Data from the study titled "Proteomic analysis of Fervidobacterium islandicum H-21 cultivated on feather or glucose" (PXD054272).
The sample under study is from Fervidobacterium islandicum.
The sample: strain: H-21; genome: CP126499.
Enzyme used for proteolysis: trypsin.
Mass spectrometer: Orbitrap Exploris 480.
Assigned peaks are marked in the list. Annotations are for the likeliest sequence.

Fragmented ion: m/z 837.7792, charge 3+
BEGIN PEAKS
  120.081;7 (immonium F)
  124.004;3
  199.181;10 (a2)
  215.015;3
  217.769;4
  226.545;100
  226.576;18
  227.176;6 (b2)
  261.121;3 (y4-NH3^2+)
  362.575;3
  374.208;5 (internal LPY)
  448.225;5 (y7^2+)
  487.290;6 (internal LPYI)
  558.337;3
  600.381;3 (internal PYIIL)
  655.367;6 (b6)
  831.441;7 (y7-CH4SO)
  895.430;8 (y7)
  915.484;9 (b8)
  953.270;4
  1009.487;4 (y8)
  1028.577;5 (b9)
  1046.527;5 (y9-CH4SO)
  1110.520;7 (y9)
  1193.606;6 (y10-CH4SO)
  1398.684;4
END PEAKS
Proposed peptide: ILAEDLPYIILFTNPM[Oxidation]IEAYR (90%)
Chemical formula: C118H183N25O33S | Theoretical neutral mass: 2510.3131 Da | Bond coverage: 7 of 20 | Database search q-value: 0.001